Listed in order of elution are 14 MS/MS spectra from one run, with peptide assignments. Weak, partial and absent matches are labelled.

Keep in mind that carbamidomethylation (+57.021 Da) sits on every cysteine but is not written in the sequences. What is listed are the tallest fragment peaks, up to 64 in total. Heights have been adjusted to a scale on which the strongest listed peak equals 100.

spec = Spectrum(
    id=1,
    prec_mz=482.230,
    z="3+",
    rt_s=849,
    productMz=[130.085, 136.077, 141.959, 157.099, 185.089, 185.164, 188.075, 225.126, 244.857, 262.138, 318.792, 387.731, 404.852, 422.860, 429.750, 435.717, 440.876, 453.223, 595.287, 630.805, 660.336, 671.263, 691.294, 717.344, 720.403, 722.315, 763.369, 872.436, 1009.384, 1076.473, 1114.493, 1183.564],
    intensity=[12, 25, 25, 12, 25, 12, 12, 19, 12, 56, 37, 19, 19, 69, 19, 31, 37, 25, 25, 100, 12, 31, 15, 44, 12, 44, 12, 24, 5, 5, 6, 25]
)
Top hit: SPAENGDVAVKDDK
Estimated confidence: 0.25
Neutral mass: 1443.668 Da
Annotation: 130.085 (y1-NH3), 157.099 (a2), 185.089 (b2), 262.138 (y2), 453.223 (y13^3+), 595.287 (y11^2+), 630.805 (y12^2+), 671.263 (b7), 872.436 (y8-NH3), 1183.564 (b12)

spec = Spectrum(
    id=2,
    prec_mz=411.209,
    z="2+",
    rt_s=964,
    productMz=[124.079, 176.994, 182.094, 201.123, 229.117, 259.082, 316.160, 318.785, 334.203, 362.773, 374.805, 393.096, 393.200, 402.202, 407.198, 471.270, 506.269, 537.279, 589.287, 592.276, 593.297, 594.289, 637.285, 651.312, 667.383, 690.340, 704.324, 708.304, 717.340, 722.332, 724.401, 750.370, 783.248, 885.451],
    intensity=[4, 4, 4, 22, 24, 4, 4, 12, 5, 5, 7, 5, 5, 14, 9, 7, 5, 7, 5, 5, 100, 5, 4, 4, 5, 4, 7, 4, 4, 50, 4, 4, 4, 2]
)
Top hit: VESVMEK
Estimated confidence: 0.75
Neutral mass: 820.403 Da
Annotation: 201.123 (a2), 229.117 (b2), 402.202 (p-H2O^2+), 407.198 (y3), 506.269 (y4), 593.297 (y5), 704.324 (y6-H2O), 722.332 (y6)

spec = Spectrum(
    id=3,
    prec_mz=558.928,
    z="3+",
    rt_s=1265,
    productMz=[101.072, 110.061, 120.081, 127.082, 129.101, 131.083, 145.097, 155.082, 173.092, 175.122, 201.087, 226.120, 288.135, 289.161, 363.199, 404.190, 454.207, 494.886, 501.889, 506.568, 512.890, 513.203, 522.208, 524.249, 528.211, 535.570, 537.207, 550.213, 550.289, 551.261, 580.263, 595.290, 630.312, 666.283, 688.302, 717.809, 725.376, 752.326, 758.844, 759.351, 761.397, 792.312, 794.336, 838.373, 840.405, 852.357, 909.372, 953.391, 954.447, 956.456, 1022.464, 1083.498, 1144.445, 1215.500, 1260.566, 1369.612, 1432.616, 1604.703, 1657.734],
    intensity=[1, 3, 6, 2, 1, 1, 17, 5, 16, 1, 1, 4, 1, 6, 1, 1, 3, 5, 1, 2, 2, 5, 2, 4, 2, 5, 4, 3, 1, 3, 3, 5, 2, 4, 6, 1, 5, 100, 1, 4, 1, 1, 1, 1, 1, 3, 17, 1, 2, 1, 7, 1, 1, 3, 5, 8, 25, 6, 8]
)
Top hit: ASFGGATENDPCLHAK
Estimated confidence: 0.85
Cleavages seen: 6 of 15 | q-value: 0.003 | Species: Actinidia chinensis | Neutral mass: 1673.762 Da | Order taken from the database: A1-S2, G4-T7, P11-K16
Annotation: 120.081 (F immonium), 129.101 (y1-H2O), 131.083 (a2), 288.135 (b3-H2O), 363.199 (y6^2+), 725.376 (y6), 758.844 (y14^2+), 840.405 (y7), 954.447 (y8), 1083.498 (y9), 1369.612 (y13)

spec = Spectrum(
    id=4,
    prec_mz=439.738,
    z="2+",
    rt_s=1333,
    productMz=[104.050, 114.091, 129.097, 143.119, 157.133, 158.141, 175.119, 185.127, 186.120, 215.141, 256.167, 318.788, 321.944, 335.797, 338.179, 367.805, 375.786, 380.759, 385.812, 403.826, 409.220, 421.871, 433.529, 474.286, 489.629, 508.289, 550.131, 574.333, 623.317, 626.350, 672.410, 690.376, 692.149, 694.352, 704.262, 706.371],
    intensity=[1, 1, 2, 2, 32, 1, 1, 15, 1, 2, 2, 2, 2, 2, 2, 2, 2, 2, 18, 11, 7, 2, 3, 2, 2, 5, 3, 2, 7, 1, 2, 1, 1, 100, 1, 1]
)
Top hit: ALGEGIYR
Estimated confidence: 0.40
Neutral mass: 877.461 Da
Annotation: 157.133 (a2), 175.119 (y1), 185.127 (b2), 338.179 (y2), 508.289 (y4), 694.352 (y6)

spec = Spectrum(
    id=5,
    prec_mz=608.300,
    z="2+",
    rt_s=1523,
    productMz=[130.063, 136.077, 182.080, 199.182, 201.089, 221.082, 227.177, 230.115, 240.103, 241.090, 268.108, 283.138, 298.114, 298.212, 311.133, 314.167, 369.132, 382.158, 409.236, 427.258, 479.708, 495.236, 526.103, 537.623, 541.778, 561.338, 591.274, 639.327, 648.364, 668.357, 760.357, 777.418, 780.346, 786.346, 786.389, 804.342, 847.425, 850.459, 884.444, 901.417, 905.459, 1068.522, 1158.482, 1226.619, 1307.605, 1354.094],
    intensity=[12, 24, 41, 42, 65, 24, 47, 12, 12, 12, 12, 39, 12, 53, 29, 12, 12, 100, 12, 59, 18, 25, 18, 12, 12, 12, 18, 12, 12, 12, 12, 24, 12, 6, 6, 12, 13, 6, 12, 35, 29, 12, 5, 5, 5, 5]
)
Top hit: FYQESSVLSR
Estimated confidence: 0.85
Cleavages seen: 5 of 9 | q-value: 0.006 | Species: Actinidia chinensis | Neutral mass: 1214.585 Da | Order taken from the database: S6-R10
Annotation: 136.077 (Y immonium), 561.338 (y5), 648.364 (y6), 777.418 (y7), 905.459 (y8), 1068.522 (y9)

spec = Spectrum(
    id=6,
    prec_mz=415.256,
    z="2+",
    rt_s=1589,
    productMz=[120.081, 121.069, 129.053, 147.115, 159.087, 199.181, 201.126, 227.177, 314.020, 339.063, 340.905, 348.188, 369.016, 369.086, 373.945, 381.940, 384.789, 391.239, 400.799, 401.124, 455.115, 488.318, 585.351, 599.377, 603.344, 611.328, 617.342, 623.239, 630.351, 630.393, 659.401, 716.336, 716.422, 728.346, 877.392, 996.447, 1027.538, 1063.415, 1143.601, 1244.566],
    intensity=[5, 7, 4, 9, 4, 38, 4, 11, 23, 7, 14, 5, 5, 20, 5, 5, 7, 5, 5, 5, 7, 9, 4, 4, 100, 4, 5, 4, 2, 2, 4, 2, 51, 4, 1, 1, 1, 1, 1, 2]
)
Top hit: unassigned
Neutral mass: 828.497 Da

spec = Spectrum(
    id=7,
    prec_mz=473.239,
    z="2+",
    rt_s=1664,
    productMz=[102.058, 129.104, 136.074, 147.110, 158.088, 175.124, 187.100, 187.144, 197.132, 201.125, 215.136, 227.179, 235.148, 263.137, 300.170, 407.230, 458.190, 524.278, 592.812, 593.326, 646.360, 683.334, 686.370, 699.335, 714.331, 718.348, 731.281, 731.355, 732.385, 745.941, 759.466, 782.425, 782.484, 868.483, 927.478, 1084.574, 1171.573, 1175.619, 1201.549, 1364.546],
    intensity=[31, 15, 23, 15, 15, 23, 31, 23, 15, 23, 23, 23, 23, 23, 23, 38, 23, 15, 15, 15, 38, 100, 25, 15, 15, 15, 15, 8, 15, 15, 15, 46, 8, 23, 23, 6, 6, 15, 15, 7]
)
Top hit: not identified
Neutral mass: 944.463 Da

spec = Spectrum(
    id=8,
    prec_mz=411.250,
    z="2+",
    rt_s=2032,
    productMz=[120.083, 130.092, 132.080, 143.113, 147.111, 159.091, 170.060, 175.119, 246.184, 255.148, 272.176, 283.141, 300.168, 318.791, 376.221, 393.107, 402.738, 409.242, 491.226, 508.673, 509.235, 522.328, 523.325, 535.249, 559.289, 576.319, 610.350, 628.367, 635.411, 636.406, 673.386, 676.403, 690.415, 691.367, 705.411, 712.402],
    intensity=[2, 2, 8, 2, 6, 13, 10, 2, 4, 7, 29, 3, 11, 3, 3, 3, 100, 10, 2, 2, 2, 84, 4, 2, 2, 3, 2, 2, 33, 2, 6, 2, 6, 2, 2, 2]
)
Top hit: NAVKYVK
Estimated confidence: 0.45
Neutral mass: 820.485 Da
Annotation: 147.111 (y1), 246.184 (y2), 402.738 (p-NH3^2+), 409.242 (y3), 559.289 (b5-NH3), 576.319 (b5), 636.406 (y5), 690.415 (y6-NH3)

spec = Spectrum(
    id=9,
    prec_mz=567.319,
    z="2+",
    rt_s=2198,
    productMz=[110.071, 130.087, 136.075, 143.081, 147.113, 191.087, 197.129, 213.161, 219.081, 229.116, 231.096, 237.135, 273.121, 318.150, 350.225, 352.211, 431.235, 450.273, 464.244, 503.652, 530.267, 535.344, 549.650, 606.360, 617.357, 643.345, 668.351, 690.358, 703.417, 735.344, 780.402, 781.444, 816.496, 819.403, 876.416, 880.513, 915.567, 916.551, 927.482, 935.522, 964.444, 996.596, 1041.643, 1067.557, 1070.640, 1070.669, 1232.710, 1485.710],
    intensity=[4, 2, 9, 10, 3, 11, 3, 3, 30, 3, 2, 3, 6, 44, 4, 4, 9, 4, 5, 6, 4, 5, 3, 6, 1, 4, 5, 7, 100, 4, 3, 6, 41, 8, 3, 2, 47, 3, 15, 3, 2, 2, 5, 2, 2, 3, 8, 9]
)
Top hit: no peptide assigned
Neutral mass: 1132.623 Da

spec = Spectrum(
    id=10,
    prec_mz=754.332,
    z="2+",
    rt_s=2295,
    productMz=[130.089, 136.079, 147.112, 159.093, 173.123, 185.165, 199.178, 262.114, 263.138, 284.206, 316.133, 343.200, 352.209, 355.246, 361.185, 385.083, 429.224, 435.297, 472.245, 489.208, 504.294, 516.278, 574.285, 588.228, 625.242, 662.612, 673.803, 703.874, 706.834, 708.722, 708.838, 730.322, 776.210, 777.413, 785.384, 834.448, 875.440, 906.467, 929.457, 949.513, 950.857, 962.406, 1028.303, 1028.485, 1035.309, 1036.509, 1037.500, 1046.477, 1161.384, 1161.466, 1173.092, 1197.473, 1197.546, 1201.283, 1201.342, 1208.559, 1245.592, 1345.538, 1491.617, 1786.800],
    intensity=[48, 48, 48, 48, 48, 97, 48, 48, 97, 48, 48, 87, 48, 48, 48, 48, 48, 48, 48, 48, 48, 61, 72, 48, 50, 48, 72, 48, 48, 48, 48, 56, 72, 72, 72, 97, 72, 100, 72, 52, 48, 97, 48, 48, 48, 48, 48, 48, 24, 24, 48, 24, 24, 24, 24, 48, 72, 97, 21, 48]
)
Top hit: unknown
Neutral mass: 1506.649 Da

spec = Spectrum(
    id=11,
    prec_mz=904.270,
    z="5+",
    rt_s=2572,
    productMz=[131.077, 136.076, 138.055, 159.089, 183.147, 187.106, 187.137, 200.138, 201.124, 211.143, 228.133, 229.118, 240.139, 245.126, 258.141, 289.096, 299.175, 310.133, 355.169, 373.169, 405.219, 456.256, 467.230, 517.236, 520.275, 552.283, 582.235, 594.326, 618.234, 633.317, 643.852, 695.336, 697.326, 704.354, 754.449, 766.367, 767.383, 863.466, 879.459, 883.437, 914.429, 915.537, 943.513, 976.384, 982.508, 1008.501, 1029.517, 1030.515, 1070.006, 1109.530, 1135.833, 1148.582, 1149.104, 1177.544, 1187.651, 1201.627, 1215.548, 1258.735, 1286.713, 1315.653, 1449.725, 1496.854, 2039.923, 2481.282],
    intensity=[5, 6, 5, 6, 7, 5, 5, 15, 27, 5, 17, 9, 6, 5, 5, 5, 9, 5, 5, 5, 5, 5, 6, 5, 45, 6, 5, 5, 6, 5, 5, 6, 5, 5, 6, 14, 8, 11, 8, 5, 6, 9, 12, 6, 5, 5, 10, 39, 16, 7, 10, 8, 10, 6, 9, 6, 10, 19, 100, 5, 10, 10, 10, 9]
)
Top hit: not identified
Neutral mass: 4516.314 Da

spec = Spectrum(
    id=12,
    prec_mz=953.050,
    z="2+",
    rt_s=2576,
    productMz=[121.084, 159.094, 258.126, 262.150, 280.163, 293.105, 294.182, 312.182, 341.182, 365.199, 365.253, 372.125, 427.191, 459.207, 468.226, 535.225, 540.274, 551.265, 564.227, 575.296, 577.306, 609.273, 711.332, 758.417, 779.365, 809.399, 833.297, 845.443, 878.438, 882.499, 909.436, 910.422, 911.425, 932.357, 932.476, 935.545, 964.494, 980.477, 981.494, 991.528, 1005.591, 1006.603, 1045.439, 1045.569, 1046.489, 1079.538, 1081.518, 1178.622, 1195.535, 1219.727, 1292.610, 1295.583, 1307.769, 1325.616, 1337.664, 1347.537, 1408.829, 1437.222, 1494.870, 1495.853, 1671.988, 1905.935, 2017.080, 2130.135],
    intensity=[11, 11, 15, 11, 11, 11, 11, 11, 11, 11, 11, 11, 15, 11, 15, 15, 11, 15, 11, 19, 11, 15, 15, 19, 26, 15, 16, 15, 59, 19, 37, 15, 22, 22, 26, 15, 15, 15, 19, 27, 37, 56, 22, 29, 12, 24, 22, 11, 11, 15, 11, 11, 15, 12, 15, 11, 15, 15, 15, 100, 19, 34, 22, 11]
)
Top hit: none found
Neutral mass: 1904.085 Da

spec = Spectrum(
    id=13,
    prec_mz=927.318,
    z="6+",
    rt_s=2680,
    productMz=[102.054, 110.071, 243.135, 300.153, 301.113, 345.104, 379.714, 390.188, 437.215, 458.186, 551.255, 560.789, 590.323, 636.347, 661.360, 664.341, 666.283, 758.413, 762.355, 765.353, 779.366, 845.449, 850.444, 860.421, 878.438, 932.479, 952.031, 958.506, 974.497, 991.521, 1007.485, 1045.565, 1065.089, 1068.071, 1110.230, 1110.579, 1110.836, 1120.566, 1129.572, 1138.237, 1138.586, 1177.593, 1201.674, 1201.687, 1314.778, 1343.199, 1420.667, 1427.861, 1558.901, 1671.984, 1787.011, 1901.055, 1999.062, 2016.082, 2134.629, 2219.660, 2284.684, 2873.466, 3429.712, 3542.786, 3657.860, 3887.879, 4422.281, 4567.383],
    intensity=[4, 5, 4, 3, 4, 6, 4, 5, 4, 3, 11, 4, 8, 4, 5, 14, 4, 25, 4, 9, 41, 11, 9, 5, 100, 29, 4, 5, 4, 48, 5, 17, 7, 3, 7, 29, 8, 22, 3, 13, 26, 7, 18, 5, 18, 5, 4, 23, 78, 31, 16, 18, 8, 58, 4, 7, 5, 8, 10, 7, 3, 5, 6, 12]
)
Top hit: no peptide assigned
Neutral mass: 5557.864 Da

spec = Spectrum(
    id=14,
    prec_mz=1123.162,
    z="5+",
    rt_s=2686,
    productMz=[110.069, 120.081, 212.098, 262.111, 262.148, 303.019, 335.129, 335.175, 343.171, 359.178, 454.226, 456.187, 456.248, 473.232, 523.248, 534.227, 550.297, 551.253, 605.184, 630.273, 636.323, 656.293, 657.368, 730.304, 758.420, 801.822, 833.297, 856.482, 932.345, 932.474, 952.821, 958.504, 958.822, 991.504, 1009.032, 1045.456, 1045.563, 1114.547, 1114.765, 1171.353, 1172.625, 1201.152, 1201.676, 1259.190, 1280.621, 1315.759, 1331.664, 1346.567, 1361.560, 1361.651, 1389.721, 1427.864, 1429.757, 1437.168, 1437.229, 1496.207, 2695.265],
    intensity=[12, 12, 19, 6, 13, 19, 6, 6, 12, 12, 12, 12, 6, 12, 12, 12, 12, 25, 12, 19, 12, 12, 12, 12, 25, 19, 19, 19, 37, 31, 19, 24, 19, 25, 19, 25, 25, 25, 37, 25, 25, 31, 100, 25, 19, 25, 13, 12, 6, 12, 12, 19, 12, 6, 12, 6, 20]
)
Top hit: unknown
Neutral mass: 5610.774 Da

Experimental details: The sample originates from Actinidia chinensis. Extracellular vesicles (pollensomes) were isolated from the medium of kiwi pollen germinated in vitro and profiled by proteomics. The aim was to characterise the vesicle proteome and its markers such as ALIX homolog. Conditions of this sample: material: extracellular vesicles from pollen; treatment: germinated pollen; medium: germination medium (10% sucrose, boric acid, calcium nitrate). Proteins were proteolysed with trypsin. Measured on TripleTOF 6600.